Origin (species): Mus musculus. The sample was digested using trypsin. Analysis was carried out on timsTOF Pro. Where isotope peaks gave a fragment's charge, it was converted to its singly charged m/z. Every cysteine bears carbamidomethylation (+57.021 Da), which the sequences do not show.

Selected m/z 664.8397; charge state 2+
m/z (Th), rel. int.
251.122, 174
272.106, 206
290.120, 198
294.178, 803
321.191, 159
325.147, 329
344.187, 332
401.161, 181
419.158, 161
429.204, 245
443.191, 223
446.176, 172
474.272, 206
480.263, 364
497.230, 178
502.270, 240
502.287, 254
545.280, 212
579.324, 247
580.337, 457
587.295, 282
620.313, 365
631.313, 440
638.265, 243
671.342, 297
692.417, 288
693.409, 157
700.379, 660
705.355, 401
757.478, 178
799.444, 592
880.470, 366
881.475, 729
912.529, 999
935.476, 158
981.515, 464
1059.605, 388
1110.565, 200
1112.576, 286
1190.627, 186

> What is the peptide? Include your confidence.
AFETGMIVWFK
Assignment confidence: 0.99

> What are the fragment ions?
{"294.18": "y2", "419.16": "internal ETGM", "480.26": "y3", "579.32": "y4", "620.31": "y10-H2O²⁺", "692.42": "y5", "880.47": "y7", "981.52": "y8", "1110.57": "y9"}

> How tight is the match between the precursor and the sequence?
Compared with the calculated m/z (664.8390), the error amounts to +1.0 ppm.